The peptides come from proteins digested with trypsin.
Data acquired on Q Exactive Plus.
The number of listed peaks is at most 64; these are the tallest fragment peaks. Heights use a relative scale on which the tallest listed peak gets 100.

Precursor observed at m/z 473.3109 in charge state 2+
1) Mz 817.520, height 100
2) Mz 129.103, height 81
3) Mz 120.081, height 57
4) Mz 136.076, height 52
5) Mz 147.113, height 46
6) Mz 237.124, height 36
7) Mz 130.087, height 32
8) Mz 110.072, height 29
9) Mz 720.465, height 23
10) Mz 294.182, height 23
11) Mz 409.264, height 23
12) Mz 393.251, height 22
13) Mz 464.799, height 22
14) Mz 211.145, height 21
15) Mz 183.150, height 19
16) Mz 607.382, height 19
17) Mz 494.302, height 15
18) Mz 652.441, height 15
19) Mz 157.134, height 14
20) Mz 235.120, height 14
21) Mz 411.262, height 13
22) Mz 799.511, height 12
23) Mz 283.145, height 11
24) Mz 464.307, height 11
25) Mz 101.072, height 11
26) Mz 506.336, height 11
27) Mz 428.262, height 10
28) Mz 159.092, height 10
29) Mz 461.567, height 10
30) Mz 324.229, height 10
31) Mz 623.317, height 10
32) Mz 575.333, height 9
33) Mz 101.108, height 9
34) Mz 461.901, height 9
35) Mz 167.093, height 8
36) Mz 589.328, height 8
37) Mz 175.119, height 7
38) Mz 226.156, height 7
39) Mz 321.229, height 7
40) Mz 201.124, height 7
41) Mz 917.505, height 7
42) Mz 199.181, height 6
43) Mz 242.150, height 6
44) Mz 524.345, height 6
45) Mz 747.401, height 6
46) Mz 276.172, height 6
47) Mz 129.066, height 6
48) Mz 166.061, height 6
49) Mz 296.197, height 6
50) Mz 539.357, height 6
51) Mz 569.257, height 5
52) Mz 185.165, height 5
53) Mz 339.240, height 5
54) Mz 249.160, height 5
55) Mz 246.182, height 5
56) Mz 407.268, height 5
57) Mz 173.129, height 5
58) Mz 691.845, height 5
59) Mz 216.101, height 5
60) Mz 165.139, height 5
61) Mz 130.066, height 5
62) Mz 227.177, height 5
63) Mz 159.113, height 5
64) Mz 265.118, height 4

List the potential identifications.
1) KPLLSIFK (prob. 99%)

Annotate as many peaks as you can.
{"a1": 101.108, "imm(F)": 120.081, "y1-H2O": 129.103, "y1-NH3": 130.087, "y1": 147.113, "int LS-CO": 173.129, "int PL-CO": 183.150, "int LL-CO": 199.181, "int LS": 201.124, "int PL": 211.145, "b2": 226.156, "int LL": 227.177, "y2-H2O": 276.172, "y2": 294.182, "b3-H2O": 321.229, "int PLL": 324.229, "b3": 339.240, "y3": 407.268, "y7^2": 409.264, "int PLLS": 411.262, "parent-H2O^2": 464.307, "parent-NH3^2": 464.799, "y4": 494.302, "int PLLSI": 524.345, "b5": 539.357, "y5": 607.382, "b6": 652.441, "y6": 720.465, "b7": 799.511, "y7": 817.520}

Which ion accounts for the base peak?
m/z 817.520, ion y7, the last 7 residues (PLLSIFK), charge 1+.

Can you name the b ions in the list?
b2, b3, b5, b6 and b7.